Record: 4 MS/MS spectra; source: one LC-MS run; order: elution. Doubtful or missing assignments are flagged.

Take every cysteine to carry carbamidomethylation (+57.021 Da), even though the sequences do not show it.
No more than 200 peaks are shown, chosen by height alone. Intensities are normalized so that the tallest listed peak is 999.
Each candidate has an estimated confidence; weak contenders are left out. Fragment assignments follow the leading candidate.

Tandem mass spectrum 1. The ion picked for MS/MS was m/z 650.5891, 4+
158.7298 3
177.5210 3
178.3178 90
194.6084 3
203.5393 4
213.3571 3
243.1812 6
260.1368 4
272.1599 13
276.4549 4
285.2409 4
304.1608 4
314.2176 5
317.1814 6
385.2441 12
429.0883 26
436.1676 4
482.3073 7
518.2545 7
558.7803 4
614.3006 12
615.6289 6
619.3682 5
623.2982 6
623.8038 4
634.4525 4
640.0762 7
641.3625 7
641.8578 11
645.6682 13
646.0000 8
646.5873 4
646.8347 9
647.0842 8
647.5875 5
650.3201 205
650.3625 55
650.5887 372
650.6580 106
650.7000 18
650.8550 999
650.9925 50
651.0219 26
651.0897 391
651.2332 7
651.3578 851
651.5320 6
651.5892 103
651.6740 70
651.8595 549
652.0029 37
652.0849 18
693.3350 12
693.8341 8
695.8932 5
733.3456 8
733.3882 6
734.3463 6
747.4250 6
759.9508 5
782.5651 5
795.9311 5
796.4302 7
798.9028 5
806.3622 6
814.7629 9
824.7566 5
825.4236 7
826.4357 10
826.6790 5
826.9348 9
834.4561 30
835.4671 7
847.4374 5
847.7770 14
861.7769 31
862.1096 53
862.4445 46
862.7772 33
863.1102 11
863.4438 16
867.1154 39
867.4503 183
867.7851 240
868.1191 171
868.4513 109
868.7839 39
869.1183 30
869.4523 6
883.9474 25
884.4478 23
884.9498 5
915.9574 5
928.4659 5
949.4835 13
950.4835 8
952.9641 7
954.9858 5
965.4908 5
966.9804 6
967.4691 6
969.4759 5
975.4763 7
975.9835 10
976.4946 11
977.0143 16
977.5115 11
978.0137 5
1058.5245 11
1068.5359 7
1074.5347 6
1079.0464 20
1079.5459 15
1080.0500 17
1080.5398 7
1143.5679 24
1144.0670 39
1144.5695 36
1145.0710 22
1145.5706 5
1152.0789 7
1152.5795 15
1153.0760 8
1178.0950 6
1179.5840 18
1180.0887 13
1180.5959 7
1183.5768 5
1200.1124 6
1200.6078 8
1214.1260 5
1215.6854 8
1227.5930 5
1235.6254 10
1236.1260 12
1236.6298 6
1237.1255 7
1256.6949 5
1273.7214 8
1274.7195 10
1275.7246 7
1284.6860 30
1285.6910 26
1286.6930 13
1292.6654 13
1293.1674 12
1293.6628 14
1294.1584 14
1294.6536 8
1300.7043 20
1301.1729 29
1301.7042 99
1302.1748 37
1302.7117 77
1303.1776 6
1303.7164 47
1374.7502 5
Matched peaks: 1152.08 y21++, 1215.69 z11, 826.44 z15++, 883.95 z16++, 1144.07 z21++, 1179.58 z22++, 243.18 c2, 314.22 c3, 482.31 c5, 619.37 c6, 747.43 c7, 834.46 c8, 949.48 c9, 1227.59 c11, 614.30 c11++, 693.34 c13++, 1079.05 c20++, 1143.57 c21++, 1200.11 c22++, 1235.63 c23++, 1303.72 z12+H, 650.59 parent++++, 867.12 parent+++, 272.16 int(ASL), 693.83 c13++ M+1, 826.93 z15++ M+1, 835.47 c8 M+1, 884.45 z16++ M+1, 884.95 z16++ M+2, 950.48 c9 M+1, 1079.55 c20++ M+1, 1080.05 c20++ M+2, 1144.57 z21++ M+1, 1145.07 z21++ M+2, 1145.57 z21++ M+3, 1152.58 y21++ M+1, 1153.08 y21++ M+2, 1180.09 z22++ M+1, 1180.60 z22++ M+2, 1200.61 c22++ M+1, 1236.13 c23++ M+1, 1236.63 c23++ M+2, 1237.13 c23++ M+3
Best candidate: KPAAPHQSDMFASLPHPVLDELAK
Match probability: 99%
Other contenders: none
PTMs: none; Share of listed intensity explained: 15%; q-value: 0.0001

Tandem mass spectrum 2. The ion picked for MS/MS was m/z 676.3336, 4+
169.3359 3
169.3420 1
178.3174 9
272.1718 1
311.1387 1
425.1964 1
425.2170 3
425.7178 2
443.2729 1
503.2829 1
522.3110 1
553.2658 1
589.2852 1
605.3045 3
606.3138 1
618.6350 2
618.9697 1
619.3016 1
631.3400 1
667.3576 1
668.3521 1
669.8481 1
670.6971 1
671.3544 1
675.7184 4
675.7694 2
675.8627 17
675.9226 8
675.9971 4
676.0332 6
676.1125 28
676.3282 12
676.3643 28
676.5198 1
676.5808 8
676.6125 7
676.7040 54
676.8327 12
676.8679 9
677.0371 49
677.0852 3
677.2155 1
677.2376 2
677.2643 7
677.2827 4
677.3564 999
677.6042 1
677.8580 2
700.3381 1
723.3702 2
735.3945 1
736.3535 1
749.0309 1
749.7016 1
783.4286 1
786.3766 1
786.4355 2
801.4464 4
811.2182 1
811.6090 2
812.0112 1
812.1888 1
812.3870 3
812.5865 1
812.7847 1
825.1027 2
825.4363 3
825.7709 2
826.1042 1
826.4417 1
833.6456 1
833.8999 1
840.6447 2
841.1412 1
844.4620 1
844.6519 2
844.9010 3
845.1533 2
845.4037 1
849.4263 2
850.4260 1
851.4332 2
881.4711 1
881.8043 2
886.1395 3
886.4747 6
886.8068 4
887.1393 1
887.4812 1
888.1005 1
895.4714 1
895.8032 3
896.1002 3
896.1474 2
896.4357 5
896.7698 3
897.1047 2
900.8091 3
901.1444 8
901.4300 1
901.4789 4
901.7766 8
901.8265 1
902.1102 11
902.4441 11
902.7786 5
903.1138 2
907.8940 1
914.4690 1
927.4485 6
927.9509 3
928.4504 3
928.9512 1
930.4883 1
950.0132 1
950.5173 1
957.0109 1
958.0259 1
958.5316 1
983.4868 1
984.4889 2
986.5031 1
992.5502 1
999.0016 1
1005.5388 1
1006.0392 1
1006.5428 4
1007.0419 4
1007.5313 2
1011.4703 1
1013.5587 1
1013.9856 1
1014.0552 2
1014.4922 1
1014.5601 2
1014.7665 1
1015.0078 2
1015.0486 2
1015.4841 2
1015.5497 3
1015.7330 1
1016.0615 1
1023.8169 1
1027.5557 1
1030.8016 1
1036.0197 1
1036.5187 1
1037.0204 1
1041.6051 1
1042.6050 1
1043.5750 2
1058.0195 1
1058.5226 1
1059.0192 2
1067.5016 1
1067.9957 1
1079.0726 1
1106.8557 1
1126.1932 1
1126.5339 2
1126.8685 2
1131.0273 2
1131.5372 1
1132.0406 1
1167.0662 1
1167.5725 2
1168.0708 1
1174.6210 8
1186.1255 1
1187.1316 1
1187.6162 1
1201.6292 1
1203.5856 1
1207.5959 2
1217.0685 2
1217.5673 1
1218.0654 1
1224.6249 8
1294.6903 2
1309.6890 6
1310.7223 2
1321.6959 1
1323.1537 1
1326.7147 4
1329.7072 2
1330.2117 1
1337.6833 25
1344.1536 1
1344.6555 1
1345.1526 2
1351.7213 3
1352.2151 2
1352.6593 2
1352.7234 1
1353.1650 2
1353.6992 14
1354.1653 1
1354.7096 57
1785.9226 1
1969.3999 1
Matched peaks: 272.17 y2, 605.30 y5, 849.43 y7, 425.22 y7++, 589.29 z5, 736.35 z6, 1131.03 z19++, 1217.07 z21++, 927.45 b16++, 618.64 b16+++, 749.03 b19+++, 443.27 c4, 984.49 c17++, 1058.02 c18++, 1167.07 c20++, 676.33 parent++++, 425.72 y7++ M+1, 618.97 b16+++ M+1, 619.30 b16+++ M+2, 676.58 parent++++ M+1, 676.83 parent++++ M+2, 677.09 parent++++ M+3, 850.43 y7 M+1, 927.95 b16++ M+1, 928.45 b16++ M+2, 928.95 b16++ M+3, 1058.52 c18++ M+1, 1059.02 c18++ M+2, 1131.54 z19++ M+1, 1132.04 z19++ M+2, 1167.57 c20++ M+1, 1168.07 c20++ M+2, 1217.57 z21++ M+1, 1218.07 z21++ M+2
Best candidate: RPTAQLLM[Oxidation]TMHEIEGEPFFADPR
Match probability: 35%
Other contenders: RPTAQLLM[Oxidation]TMHELEGEPFFADPR (35%); RPTAQLLMTM[Oxidation]HEIEGEPFFADPR (20%)

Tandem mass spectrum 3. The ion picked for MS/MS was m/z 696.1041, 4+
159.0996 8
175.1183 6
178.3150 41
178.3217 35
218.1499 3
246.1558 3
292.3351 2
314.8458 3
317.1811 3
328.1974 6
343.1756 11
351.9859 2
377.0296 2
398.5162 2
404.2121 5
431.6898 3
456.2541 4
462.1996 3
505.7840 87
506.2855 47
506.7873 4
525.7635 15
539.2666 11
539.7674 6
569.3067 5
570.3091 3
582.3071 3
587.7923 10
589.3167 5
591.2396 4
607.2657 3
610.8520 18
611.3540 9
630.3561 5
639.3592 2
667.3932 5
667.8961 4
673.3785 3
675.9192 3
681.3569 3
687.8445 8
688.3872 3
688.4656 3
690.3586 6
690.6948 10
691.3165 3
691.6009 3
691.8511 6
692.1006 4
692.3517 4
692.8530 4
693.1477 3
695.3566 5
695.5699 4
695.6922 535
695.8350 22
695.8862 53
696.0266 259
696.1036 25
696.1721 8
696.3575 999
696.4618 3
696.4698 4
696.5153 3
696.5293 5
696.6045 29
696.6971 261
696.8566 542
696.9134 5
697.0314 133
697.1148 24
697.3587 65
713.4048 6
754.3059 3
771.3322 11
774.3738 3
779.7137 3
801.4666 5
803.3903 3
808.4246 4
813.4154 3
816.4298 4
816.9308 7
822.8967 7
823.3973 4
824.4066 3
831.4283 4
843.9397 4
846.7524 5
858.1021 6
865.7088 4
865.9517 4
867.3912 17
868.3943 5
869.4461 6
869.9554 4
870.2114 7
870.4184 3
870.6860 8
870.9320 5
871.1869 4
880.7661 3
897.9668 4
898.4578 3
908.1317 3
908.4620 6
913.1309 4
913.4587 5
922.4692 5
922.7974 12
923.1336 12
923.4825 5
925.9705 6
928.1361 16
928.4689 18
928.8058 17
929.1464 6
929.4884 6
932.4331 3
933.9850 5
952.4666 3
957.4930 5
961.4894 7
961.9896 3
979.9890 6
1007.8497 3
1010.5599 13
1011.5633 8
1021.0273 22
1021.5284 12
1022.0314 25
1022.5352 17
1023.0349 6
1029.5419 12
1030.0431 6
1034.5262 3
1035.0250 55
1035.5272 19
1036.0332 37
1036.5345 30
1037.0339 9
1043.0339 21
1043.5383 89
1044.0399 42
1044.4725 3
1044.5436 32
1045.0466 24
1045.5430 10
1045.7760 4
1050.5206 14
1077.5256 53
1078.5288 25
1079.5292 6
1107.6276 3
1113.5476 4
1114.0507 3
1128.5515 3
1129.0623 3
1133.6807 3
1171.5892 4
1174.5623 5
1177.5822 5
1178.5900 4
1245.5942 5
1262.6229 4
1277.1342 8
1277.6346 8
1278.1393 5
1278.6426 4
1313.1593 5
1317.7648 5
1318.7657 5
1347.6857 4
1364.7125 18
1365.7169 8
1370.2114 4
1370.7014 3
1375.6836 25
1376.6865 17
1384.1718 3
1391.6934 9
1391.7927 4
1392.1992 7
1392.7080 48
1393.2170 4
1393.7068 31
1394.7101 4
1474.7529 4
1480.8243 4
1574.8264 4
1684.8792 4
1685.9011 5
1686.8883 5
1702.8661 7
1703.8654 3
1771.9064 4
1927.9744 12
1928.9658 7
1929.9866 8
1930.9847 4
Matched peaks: 175.12 y1, 246.16 y2, 831.43 y8, 822.90 y17++, 159.10 z1, 1171.59 z11, 1113.55 z22++, 1177.58 z23++, 328.20 c3, 813.42 y8-H2O, 1277.13 y25-NH3++, 1043.54 z10+H, 1347.69 b13-H2O, 691.60 parent-H2O++++, 691.85 parent-NH3++++, 696.10 parent++++, 692.10 parent-NH3++++ M+1, 692.35 parent-NH3++++ M+2, 823.40 y17++ M+1, 1044.54 z10+H M+1, 1045.54 z10+H M+2, 1114.05 z22++ M+1, 1277.63 y25-NH3++ M+1, 1278.14 y25-NH3++ M+2, 1278.64 y25-NH3++ M+3
Best candidate: NPVTQQVLWAGNGASAEQVESAVQAAR
Match probability: 90%
Other contenders: none
PTMs: none; Share of listed intensity explained: 6%; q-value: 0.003
Looks chimeric with: IADSM[Oxidation]GYIPLPPSVVEQVR (3+), giving 591.24 b6, 630.36 y5, 754.31 b7, 867.39 b8, 1010.56 y9, 1077.53 b10

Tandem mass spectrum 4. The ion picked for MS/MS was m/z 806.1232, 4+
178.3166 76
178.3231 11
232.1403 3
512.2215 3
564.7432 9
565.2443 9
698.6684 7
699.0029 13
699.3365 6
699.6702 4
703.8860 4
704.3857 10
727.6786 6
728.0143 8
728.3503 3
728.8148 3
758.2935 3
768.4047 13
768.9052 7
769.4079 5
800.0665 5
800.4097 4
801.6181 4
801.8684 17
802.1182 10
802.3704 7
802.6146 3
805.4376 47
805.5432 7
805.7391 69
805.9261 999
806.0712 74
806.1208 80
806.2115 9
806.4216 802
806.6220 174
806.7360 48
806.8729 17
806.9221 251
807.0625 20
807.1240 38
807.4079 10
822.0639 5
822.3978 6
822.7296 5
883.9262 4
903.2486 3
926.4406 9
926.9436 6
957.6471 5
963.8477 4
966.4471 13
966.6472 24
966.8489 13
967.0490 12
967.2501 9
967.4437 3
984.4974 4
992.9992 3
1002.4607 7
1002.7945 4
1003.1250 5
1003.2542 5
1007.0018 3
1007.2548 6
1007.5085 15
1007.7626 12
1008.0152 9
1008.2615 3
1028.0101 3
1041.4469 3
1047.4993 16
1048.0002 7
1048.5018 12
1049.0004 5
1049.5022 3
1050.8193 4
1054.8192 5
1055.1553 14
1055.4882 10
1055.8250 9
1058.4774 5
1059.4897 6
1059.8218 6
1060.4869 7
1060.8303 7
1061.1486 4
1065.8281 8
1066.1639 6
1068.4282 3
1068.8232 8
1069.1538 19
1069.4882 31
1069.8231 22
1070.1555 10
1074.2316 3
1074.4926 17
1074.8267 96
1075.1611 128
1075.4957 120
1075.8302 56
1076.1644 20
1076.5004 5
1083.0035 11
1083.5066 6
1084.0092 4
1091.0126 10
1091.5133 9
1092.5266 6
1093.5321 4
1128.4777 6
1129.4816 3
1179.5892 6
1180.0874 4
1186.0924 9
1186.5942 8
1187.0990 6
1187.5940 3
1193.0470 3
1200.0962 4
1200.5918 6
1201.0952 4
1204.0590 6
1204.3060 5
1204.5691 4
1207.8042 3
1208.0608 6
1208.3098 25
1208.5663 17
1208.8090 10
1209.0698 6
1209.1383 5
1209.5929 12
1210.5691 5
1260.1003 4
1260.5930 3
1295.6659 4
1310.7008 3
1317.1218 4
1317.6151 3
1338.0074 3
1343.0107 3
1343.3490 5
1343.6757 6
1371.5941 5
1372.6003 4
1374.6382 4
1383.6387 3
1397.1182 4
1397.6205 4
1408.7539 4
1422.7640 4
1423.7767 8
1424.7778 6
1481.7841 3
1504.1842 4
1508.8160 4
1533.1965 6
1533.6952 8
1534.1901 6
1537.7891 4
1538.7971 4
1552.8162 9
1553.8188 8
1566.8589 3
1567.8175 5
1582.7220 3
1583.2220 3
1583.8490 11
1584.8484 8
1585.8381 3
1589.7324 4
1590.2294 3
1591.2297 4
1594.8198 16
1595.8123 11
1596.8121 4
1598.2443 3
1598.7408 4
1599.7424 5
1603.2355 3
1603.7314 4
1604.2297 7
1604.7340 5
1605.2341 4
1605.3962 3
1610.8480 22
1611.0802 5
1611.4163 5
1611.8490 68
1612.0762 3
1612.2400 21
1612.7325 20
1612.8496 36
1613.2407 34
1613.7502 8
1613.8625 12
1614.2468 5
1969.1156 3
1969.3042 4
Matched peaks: 883.93 y15++, 1047.50 y18++, 698.67 y18+++, 1091.01 y19++, 727.68 y19+++, 822.06 y22+++, 1050.82 y29+++, 926.44 z16++, 1083.00 z19++, 1260.10 z23++, 1317.12 z24++, 1374.64 z25++, 1002.46 z28+++, 758.29 b8, 1041.45 b11, 1128.48 b12, 1371.59 c14, 1397.12 c27++, 801.62 parent-H2O++++, 801.87 parent-NH3++++, 806.12 parent++++, 1074.49 parent+++, 699.00 y18+++ M+1, 699.34 y18+++ M+2, 699.67 y18+++ M+3, 728.01 y19+++ M+1, 728.35 y19+++ M+2, 802.12 parent-NH3++++ M+1, 802.37 parent-NH3++++ M+2, 802.61 parent-NH3++++ M+3, 822.40 y22+++ M+1, 822.73 y22+++ M+2, 926.94 z16++ M+1, 1002.79 z28+++ M+1, 1003.13 z28+++ M+2, 1048.00 y18++ M+1, 1048.50 y18++ M+2, 1049.00 y18++ M+3, 1083.51 z19++ M+1, 1084.01 z19++ M+2, 1091.51 y19++ M+1, 1129.48 b12 M+1, 1260.59 z23++ M+1, 1317.62 z24++ M+1, 1372.60 c14 M+1, 1397.62 c27++ M+1
Best candidate: AEDAADNAPSVSPETPVADALELMDEHDRR
Match probability: 90%
Other contenders: none
PTMs: none; Share of listed intensity explained: 8%; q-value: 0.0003

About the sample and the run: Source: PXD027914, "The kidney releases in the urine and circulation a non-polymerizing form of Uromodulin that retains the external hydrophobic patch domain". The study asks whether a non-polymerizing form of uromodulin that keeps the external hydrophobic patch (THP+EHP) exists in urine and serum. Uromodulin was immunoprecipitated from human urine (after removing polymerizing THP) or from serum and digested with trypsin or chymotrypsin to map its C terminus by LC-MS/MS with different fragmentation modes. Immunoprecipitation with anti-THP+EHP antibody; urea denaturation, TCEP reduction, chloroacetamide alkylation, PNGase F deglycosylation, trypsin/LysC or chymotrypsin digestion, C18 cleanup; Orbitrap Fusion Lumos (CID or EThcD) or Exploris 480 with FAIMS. Experimental condition: organism: Homo sapiens; method: Orbitrap Fusion Lumos, trypsin digest, EThcD. Peptides were generated by digestion with trypsin. Fragmentation: EThcD.